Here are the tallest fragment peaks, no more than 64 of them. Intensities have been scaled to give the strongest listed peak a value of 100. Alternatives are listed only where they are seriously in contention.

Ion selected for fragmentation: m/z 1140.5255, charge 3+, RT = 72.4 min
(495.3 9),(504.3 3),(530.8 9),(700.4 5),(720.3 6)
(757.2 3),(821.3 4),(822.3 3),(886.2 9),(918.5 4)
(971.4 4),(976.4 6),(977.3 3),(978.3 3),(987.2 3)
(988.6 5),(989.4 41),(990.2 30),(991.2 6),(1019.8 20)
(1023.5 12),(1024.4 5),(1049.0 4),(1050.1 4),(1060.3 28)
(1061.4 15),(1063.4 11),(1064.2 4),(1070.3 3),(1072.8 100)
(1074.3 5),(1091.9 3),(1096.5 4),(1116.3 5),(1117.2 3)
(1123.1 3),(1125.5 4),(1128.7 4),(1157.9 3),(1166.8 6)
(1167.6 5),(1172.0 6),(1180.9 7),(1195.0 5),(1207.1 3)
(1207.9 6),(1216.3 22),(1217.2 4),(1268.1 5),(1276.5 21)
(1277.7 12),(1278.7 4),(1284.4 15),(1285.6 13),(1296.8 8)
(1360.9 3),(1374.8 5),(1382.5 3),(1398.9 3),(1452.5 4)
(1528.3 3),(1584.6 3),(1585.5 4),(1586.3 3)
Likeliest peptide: [+229.1629]-ATNLAGETES[+79.9663]VSDC[+57.0215]ADNVSEAPATSEQK[+229.1629]
Confidence in the match: moderate
Could also be: [+229.1629]-ATNLAGETESVS[+79.9663]DC[+57.0215]ADNVSEAPATSEQK[+229.1629] (very weak); [+229.1629]-ATNLAGET[+79.9663]ESVSDC[+57.0215]ADNVSEAPATSEQK[+229.1629] (very weak)
Too few site-determining ions to place the modification firmly.
From protein: Lipopolysaccharide-responsive and beige-like anchor protein (Lrba, Q9ESE1)
Residues: 1210-1237
Protein's organism: Mus musculus
Observed mass: 3418.555 Da
Peak labels for the leading candidate: 495.3 y7 2+ | 504.3 y2 | 530.8 y8 2+ | 700.4 b5 | 720.3 y4 | 757.2 b6 | 821.3 y5 | 822.3 y5 isotope | 886.2 b7 | 918.5 y15 2+ | 971.4 y7-H2O | 989.4 y7 | 990.2 y7 isotope | 1019.8 y17 2+ | 1023.5 b18-H3PO4 2+ | 1060.3 y8 | 1061.4 y8 isotope | 1063.4 b18-H2O 2+ | 1072.8 b18 2+ | 1166.8 b21-H3PO4 2+ | 1216.3 b21 2+ | 1276.5 y10 | 1277.7 y10 isotope | 1284.4 b11-H3PO4 | 1285.6 b11-H3PO4 isotope | 1382.5 b11 | 1584.6 b13

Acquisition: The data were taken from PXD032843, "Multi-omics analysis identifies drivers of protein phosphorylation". Source species: Mus musculus. Sample details: strain: Collaborative Cross strains (mixed in multiplex); material: liver; treatment: fasted 6 hours; extract: Fe-NTA phosphopeptide enrichment; multiplexed samples: male and female mice of 58 Collaborative Cross strains plus pooled reference. The protein sample was treated with trypsin for digestion. Note that fragmentation was by CID. The fragment scans are low resolution (about ±0.5 m/z).